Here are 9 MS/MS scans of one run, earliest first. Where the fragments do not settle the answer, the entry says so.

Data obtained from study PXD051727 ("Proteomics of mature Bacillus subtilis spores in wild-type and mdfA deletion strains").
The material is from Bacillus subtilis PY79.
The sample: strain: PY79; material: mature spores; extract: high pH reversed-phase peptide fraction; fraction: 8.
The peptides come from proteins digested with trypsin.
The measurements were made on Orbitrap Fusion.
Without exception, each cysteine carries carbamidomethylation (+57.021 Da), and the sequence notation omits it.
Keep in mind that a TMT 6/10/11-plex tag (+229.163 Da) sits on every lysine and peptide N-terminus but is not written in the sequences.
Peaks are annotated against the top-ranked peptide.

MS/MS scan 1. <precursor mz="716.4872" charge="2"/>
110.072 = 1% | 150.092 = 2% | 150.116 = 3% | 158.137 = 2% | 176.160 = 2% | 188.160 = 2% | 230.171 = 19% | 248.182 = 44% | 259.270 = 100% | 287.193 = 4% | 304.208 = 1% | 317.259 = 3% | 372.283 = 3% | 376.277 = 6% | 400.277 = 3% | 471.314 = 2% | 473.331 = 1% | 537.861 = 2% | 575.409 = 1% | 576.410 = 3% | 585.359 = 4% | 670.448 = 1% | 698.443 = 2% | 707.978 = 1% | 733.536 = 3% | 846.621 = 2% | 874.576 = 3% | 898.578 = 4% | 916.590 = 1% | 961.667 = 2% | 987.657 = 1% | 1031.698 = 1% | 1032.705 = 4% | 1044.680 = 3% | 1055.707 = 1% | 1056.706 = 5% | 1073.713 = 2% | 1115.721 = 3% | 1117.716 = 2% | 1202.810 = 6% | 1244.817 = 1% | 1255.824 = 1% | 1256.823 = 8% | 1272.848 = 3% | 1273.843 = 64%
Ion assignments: 230.17 (whole tag), 287.19 (b1), 372.28 (a2), 376.28 (y1), 400.28 (b2), 471.31 (b3), 585.36 (b4), 670.45 (a5), 698.44 (b5), 733.54 (y2), 846.62 (y3), 1031.70 (y5), 1032.71 (y5 isotope), 1055.71 (b6), 1056.71 (b6 isotope)
Likeliest peptide: GIANLKK via the M+1 peak, probability 85%

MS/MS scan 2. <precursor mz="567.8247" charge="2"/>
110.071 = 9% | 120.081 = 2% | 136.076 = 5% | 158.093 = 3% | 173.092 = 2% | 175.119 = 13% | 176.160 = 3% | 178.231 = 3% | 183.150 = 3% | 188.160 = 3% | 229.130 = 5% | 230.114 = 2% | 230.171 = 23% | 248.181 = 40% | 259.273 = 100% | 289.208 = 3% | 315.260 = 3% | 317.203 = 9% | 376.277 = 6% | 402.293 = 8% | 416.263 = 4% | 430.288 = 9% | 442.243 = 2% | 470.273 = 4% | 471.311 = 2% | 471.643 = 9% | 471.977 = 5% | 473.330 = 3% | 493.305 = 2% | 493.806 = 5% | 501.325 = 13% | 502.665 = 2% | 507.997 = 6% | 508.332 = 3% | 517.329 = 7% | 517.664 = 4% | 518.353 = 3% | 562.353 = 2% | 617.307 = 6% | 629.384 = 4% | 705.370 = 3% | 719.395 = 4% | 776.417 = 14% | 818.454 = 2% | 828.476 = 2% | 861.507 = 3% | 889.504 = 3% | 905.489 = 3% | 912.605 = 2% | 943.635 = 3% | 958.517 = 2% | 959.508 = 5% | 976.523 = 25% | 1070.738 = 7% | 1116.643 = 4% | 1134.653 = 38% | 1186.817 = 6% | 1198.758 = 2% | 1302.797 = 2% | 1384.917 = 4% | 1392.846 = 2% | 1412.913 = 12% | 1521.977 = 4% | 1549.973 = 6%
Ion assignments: 158.09 (y1-NH3), 175.12 (y1), 229.13 (y2-NH3), 230.17 (whole tag), 289.21 (a1), 317.20 (b1), 402.29 (a2), 416.26 (y4), 430.29 (b2), 473.33 (a3), 501.33 (b3), 617.31 (y5-NH3), 705.37 (y6), 719.40 (b4), 776.42 (b5), 818.45 (y7), 861.51 (a6), 889.50 (b6), 1134.65 (precursor)
Likeliest peptide: SIAW[+31.9898]GIAR, probability 90%

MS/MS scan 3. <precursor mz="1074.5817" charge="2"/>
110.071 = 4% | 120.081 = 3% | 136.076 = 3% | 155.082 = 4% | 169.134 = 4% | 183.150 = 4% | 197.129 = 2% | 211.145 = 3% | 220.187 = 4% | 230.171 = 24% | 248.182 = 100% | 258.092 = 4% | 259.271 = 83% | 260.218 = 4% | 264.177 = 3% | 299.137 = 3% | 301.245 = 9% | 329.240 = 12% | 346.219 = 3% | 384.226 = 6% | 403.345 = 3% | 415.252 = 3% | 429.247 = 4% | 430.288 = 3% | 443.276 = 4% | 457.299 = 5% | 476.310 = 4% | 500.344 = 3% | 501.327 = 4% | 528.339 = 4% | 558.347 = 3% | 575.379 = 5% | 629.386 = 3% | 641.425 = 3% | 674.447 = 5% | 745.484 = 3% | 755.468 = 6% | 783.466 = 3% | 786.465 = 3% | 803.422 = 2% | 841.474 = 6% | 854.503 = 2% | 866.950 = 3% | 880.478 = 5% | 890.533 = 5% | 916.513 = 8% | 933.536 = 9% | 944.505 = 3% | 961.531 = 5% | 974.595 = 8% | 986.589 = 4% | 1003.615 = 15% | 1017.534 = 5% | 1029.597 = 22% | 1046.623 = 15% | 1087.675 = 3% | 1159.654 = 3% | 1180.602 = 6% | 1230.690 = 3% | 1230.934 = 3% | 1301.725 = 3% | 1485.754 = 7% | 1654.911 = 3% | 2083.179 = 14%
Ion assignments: 120.08 (F immonium), 230.17 (whole tag), 301.25 (a1), 329.24 (b1), 430.29 (b2), 501.33 (b3), 558.35 (b4), 629.39 (b5), 783.47 (b7-CH4SO), 841.47 (y8), 854.50 (b8-CH4SO)
Likeliest peptide: VTAGAM[+15.9949]AAAGFIPVVGWAGR via the M+1 peak, probability 65%

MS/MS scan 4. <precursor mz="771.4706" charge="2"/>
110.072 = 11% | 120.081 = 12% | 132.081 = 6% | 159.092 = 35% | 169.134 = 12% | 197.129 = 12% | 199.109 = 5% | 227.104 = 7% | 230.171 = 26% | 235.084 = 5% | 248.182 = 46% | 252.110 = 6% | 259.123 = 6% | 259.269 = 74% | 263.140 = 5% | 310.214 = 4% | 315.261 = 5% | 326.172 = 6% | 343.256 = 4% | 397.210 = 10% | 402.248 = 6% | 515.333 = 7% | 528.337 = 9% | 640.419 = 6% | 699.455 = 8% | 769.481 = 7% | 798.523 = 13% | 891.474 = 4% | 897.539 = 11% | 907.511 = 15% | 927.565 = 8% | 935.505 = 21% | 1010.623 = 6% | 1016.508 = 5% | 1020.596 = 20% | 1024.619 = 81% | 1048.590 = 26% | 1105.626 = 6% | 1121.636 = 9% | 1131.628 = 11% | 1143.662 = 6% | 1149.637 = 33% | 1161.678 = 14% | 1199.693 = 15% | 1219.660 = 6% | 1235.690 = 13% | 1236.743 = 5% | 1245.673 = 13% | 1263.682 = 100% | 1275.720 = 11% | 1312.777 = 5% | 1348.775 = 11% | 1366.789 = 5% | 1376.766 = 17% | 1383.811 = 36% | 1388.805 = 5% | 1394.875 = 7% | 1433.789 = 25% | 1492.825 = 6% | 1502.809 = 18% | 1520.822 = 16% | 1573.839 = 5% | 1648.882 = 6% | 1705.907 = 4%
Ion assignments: 120.08 (F immonium), 230.17 (whole tag), 263.14 (y2), 315.26 (a1), 343.26 (b1), 528.34 (b3), 769.48 (b5), 897.54 (b6), 1010.62 (b7), 1199.69 (y10)
Likeliest peptide: IGQLQQLIRPF, probability 75%

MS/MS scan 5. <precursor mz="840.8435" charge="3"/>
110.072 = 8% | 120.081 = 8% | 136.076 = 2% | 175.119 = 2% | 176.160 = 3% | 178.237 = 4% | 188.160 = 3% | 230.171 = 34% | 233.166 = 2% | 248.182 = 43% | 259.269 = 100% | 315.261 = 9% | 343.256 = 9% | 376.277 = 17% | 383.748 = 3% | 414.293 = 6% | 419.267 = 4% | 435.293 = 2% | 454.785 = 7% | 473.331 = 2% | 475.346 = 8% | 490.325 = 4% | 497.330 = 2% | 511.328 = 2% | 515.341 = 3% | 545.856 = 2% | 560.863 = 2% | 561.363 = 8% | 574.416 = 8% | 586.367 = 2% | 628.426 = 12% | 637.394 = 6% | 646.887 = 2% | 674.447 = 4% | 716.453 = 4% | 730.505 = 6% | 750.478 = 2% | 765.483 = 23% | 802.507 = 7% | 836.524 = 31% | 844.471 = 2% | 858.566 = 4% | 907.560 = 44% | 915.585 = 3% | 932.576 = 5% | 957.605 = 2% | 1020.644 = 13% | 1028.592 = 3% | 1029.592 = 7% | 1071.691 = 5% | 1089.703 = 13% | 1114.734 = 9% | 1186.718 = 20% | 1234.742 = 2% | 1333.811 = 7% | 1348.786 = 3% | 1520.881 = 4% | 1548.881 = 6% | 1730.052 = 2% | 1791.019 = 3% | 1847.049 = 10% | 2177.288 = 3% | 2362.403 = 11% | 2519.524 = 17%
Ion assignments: 120.08 (F immonium), 230.17 (whole tag), 315.26 (a1), 343.26 (b1), 376.28 (y1), 414.29 (b2), 475.35 (y2), 561.36 (b3), 574.42 (y3), 674.45 (b4), 730.51 (y5), 802.51 (b5), 858.57 (y6), 915.59 (b6), 1071.69 (b7), 1186.72 (b8), 1333.81 (y11), 1520.88 (a12), 1548.88 (b12), 1847.05 (b15), 2177.29 (y18), 2519.52 (precursor)
Likeliest peptide: IAFLQLRDGTGFIQGVVVK via the M+1 peak, probability 99%

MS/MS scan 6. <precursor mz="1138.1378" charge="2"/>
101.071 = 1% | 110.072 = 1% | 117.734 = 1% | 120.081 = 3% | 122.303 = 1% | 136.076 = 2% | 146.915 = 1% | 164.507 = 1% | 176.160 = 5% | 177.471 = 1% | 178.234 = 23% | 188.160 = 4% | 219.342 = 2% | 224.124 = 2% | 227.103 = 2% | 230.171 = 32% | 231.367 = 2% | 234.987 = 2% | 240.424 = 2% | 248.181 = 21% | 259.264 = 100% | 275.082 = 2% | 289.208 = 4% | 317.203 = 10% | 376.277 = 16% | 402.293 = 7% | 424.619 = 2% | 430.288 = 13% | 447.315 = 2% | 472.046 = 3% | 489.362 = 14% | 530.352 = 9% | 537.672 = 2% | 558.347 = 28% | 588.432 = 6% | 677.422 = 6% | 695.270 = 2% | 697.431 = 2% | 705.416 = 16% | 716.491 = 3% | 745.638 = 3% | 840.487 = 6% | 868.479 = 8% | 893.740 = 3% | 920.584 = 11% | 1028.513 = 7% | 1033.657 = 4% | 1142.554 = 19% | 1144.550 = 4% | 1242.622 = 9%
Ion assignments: 101.07 (Q immonium), 120.08 (F immonium), 136.08 (Y immonium), 230.17 (whole tag), 275.08 (int CN), 289.21 (a1), 317.20 (b1), 376.28 (y1), 402.29 (a2), 430.29 (b2), 489.36 (y2), 530.35 (a3), 558.35 (b3), 588.43 (y3), 677.42 (a4), 705.42 (b4), 716.49 (y4), 840.49 (a5), 868.48 (b5), 920.58 (y6), 1028.51 (b6), 1033.66 (y7), 1142.55 (b7)
Likeliest peptide: SLQFYCNVIGFQVLK via the M+1 peak, probability 95%

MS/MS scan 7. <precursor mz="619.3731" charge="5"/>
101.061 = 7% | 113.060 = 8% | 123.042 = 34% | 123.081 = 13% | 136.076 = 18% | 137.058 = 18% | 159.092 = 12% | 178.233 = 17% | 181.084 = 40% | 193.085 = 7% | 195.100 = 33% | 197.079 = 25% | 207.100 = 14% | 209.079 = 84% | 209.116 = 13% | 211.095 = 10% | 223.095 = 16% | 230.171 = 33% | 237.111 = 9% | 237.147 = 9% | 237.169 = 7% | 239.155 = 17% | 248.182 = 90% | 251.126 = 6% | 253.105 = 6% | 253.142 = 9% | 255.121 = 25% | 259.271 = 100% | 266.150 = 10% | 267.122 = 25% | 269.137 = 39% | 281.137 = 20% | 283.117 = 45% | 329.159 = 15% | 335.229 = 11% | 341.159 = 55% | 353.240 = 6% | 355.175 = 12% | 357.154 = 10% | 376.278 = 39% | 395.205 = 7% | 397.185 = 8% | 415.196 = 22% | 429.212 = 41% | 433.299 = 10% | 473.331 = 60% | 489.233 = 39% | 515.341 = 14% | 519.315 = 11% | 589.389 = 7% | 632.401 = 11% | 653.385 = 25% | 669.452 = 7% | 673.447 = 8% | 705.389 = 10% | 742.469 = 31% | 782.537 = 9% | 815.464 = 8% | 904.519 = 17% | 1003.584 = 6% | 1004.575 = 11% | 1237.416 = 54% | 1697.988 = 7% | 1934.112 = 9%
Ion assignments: 136.08 (Y immonium), 230.17 (whole tag), 376.28 (y1), 515.34 (b3), 653.39 (y4), 742.47 (b6)
Likeliest peptide: ALTLGGIPVVSHLGLTPQSVGVLGGYK via the M+1 peak, probability 45%

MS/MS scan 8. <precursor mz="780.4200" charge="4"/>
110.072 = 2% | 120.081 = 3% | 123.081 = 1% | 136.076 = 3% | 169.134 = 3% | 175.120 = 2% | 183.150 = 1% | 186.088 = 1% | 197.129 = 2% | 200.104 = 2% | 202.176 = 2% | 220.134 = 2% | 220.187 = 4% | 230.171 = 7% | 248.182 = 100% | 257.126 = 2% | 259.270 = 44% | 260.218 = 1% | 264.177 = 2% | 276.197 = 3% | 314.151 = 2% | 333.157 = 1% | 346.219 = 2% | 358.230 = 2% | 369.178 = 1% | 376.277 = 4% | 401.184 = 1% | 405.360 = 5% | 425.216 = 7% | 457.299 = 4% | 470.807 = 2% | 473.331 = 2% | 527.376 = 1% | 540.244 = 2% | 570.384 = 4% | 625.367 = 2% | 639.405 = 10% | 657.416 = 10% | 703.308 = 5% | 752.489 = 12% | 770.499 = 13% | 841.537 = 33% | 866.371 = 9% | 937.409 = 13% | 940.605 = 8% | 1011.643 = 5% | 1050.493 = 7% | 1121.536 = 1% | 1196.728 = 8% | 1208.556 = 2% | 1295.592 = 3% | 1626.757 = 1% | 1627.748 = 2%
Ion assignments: 120.08 (F immonium), 136.08 (Y immonium), 169.13 (int VP-CO), 175.12 (y1), 186.09 (int QG), 197.13 (int VP), 200.10 (int AQ), 230.17 (whole tag), 257.13 (int AQG), 358.23 (b1), 425.22 (y3), 457.30 (b2), 540.24 (y4), 570.38 (b3), 639.41 (b4-H2O), 657.42 (b4), 703.31 (y5), 752.49 (b5-H2O), 770.50 (b5), 841.54 (b6), 866.37 (y6), 937.41 (y7), 940.61 (b7), 1011.64 (b8), 1050.49 (y8), 1121.54 (y9), 1196.73 (b10), 1208.56 (y10), 1295.59 (y11), 1626.76 (y14), 1627.75 (y14 isotope)
Likeliest peptide: QVISLAVAQGVPVPSFSSALAYYDSYR via the M+1 peak, probability 99%

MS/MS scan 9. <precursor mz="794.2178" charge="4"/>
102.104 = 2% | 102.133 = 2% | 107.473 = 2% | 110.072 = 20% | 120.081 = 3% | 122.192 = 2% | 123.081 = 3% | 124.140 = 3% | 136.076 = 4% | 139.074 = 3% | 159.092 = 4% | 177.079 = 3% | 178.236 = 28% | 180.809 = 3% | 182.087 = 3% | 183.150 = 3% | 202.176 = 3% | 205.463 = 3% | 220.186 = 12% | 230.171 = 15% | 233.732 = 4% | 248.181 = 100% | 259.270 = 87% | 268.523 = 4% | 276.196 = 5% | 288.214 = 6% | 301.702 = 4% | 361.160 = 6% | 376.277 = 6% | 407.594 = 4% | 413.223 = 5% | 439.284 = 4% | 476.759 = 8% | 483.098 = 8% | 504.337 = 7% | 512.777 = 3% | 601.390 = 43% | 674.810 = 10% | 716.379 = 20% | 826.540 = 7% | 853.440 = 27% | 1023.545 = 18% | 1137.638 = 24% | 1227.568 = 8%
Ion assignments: 110.07 (H immonium), 159.09 (W immonium), 230.17 (whole tag), 376.28 (y1), 476.76 (b7++), 504.34 (y3), 601.39 (y4), 716.38 (b5), 853.44 (b6), 1023.55 (b8)
Likeliest peptide: QADTAHVALAWLLTRPAIDAIIPGAK via the M+3 peak, probability 90%